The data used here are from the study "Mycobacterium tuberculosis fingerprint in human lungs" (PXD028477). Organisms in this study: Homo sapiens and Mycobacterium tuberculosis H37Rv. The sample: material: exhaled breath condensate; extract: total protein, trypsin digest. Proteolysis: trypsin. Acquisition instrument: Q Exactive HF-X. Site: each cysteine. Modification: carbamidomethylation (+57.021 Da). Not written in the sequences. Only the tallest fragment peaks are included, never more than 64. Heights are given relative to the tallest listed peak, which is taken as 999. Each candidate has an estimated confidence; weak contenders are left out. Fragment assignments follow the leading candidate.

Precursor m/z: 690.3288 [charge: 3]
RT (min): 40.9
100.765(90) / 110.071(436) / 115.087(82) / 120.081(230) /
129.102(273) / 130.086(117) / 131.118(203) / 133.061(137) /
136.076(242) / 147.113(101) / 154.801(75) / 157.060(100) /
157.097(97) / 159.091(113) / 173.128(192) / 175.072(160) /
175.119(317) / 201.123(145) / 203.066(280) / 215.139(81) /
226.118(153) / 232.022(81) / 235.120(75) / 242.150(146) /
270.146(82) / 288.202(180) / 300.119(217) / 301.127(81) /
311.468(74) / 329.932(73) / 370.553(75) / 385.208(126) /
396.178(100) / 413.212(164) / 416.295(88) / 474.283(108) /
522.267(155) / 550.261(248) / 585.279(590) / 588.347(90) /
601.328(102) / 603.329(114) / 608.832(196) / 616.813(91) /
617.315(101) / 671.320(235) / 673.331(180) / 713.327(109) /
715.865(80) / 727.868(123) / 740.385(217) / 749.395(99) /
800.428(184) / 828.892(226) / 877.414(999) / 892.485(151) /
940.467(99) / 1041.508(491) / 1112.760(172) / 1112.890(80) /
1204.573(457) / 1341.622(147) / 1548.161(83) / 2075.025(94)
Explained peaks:
- 175.119: y1
- 288.202: y2
- 474.283: y3
- 603.329: y4
- 740.385: y5
- 940.467: y7
- 1041.508: y8
- 1204.573: y9
- 1341.622: y10
- 671.320: y10 2+
- 727.868: y11 2+
- 828.892: y13 2+
- 877.414: y14 2+
- 585.279: y14 3+
- 203.066: b2
- 175.072: a2
- 300.119: int. PSD
- 301.127: int. HY
- 550.261: int. PSDLH
- 713.327: int. PSDLHY
- 110.071: immonium H
- 136.076: immonium Y
- 159.091: immonium W
Leading candidate: SDIPSDLHYTAEHEWIR (99%)
PTMs: none | Explained intensity: 55% | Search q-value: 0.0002 | Taxon: Mycobacterium tuberculosis | Precursor neutral mass: 2067.965 Da